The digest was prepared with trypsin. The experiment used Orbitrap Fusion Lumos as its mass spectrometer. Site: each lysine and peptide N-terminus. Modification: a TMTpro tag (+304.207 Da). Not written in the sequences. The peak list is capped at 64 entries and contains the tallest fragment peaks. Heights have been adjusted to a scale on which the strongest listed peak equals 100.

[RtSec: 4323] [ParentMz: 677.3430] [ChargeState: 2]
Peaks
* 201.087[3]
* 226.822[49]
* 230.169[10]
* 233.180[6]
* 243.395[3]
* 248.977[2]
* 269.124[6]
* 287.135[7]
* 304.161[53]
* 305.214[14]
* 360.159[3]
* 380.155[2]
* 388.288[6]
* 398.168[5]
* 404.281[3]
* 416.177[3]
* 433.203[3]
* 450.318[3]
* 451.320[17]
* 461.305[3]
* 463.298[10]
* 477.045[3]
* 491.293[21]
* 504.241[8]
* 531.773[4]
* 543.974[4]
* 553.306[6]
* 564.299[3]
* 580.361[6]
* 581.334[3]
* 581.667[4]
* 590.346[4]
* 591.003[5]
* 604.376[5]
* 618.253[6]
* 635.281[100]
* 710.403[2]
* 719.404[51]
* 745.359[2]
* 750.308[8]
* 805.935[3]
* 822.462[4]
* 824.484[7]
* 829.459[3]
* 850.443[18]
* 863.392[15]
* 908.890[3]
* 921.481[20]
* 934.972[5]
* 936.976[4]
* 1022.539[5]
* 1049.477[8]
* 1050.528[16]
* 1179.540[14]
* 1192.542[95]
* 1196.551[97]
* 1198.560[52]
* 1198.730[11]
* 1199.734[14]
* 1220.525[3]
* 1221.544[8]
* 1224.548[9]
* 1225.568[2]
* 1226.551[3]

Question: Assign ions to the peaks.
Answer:
304.16 y2 +ER
433.20 y3 +E
504.24 y4 +A
635.28 y5 +M
750.31 y6 +D
863.39 y7 +L
491.29 b1 +W
604.38 b2 +L
719.40 b3 +D
850.44 b4 +M
921.48 b5 +A
1050.53 b6 +E
287.14 y2-NH3
416.18 y3-NH3
618.25 y5-NH3
463.30 a1
360.16 LDM internal
305.21 intact tag

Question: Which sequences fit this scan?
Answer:
1. WLDMAEER, probability 0.99

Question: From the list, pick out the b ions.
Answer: b1, b2, b3, b4, b5 and b6.

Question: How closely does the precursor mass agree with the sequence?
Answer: Error -0.4 ppm vs. calculated m/z 677.3432.

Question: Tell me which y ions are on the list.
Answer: y2, y3, y4, y5, y6 and y7.